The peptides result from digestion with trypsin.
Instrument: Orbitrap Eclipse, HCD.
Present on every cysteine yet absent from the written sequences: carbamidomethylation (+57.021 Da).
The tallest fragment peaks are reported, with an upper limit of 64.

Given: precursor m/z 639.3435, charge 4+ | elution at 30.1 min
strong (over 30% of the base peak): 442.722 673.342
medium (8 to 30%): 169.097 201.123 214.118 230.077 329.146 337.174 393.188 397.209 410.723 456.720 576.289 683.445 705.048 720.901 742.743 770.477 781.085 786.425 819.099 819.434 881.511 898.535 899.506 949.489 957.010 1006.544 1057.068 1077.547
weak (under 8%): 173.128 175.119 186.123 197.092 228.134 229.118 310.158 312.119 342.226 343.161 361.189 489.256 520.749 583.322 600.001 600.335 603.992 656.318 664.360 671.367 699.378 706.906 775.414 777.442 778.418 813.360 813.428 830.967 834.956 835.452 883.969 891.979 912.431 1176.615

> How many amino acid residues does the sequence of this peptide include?
Length: 21 residues.

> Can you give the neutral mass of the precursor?
It comes to 2553.345 Da, via (m/z − 1.00728) × 4.

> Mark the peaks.
175.119 y_1+; 489.256 y_3+; 576.289 y_4+; 673.342 y_5+; 337.174 y_5++; 786.425 y_6+; 949.489 y_7+; 1077.547 y_8+; 1176.615 y_9+; 830.967 y_13++; 600.001 y_14+++; 957.010 y_15++; 1006.544 y_16++; 671.367 y_16+++; 1057.068 y_17++; 705.048 y_17+++; 742.743 y_18+++; 781.085 y_19+++; 819.099 y_20+++; 214.118 b_2+; 329.146 b_3+; 656.318 y_5-NH3+; 197.092 b_2-NH3+; 312.119 b_3-NH3+; 186.123 a_2+; 173.128 TV-CO internal; 201.123 TV internal; 228.134 VQ internal; 229.118 DL internal; 230.077 ND internal; 343.161 NDL internal; 600.335 y_14+++ iso1; 819.434 y_20+++ iso1

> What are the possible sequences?
VNDLTVDHSRIKVQYLPSWQR
Assignment confidence: high

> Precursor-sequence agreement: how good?
Against the calculated m/z of 639.3436, the error is -0.1 ppm.

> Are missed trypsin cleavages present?
Missed sites: 2, after R10 and K12.

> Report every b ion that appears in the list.
b2 and b3.

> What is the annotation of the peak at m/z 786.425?
The annotation at m/z 786.425 is y_6+, which stands for the last 6 residues (LPSWQR), charge 1+.